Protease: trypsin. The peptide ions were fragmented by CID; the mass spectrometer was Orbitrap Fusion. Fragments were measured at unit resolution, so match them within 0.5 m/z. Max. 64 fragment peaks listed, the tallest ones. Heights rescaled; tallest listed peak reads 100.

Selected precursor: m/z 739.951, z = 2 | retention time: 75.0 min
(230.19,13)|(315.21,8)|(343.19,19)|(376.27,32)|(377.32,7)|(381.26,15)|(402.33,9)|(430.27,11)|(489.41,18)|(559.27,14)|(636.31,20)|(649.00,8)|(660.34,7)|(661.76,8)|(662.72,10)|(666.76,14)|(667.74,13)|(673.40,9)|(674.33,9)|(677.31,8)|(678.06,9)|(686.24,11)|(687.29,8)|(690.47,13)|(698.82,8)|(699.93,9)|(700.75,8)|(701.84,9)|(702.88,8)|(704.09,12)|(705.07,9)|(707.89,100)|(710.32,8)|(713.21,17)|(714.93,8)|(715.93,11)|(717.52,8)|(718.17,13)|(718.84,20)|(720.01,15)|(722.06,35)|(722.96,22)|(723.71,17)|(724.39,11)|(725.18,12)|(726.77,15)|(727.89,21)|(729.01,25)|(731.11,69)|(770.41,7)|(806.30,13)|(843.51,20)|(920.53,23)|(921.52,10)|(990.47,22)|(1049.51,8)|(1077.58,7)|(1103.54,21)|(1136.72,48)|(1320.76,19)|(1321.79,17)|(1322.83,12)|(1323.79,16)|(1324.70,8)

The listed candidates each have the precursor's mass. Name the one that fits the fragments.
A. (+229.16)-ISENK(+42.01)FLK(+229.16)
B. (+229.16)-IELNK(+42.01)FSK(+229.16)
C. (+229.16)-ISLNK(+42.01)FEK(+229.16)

Candidate A. Ion types: b and y; matched: 14 for A, 4 for B and 6 for C.

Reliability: 99%
Annotated peaks: 315.21 = a1, 343.19 = b1, 376.27 = y1, 377.32 = y1 isotope, 402.33 = a2, 430.27 = b2, 489.41 = y2, 559.27 = b3, 636.31 = y3, 673.40 = b4, 731.11 = parent-H2O++, 843.51 = b5, 920.53 = y5, 921.52 = y5 isotope, 990.47 = b6, 1049.51 = y6, 1103.54 = b7, 1136.72 = y7